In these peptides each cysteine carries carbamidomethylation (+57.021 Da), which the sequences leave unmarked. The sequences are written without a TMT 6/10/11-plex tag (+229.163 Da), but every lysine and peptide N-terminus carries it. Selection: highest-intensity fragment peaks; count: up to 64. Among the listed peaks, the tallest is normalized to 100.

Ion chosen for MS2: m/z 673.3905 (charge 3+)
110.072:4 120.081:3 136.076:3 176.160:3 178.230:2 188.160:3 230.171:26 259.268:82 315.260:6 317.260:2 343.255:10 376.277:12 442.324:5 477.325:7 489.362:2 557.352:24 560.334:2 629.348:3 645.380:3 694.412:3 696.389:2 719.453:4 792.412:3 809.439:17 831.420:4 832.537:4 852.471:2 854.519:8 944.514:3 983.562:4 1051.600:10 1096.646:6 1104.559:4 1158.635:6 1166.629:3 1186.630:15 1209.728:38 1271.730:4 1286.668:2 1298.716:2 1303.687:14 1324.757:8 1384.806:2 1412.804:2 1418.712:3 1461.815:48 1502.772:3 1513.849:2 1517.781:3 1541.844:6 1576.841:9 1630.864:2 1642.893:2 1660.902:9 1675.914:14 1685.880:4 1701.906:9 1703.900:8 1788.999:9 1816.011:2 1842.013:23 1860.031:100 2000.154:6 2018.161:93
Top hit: LVDHDIIEILETK + a sodium ion in place of a proton (+21.982 Da) (site open)
Confidence: strong
Protein's organism: Bacillus subtilis; Observed mass: 2017.150 Da
Ion assignments: 110.072 is immonium H | 230.171 is tag ion | 315.260 is a1 | 343.255 is b1 | 376.277 is y1 | 442.324 is b2 | 477.325 is y2 | 557.352 is b3 | 694.412 is b4 | 719.453 is y4 | 809.439 is b5 | 832.537 is y5 | 983.562 is y6 | 1096.646 is y7 | 1158.635 is a8 | 1186.630 is b8 | 1209.728 is y8 | 1324.757 is y9 | 1384.806 is a10 | 1412.804 is b10 | 1461.815 is y10 | 1513.849 is a11 | 1541.844 is b11 | 1576.841 is y11 | 1642.893 is b12 | 1675.914 is y12 | 2018.161 is prec

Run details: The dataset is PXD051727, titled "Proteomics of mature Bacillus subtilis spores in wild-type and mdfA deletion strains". The biological material was derived from Bacillus subtilis PY79. The sample: strain: PY79; material: mature spores; extract: high pH reversed-phase peptide fraction; fraction: 3. Cleaved with trypsin. Data were collected on Orbitrap Fusion.